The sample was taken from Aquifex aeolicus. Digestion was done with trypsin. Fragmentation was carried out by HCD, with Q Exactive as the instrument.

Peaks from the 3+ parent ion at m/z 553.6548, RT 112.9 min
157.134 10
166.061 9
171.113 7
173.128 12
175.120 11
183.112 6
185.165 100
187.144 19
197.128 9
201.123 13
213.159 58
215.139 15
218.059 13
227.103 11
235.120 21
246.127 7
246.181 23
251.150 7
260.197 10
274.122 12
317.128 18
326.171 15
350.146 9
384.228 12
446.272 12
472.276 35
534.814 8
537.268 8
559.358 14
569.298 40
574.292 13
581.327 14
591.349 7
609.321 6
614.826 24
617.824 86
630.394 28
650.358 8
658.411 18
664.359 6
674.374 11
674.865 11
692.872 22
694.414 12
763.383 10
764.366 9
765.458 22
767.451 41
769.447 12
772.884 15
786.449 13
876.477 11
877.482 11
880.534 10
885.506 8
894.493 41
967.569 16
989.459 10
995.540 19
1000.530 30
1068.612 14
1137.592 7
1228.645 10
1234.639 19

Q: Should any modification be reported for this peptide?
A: Nope.

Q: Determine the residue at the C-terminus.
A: That is lysine (K).

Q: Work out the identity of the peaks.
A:
* 185.17 = a2
* 213.16 = b2
* 246.18 = y2
* 326.17 = internal PEV
* 350.15 = internal PHD
* 472.28 = y4
* 569.30 = y10^2+
* 617.82 = y11^2+
* 885.51 = y8
* 1000.53 = y9
* 1137.59 = y10
* 1234.64 = y11

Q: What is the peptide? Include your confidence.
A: VLVLPHDVNSLPEVK
Conf.: confident, 99%
Could also be: none close
Apparently also in the isolation window: IC[Carbamidomethyl]GVC[Carbamidomethyl]TSIHALASLR (3+, m/z 553.29): y1 175.12, b2 274.12, y4 446.27, y5 559.36, y6 630.39, y7 767.45, y8 880.53, y9 967.57, y10 1068.61, y11 1228.65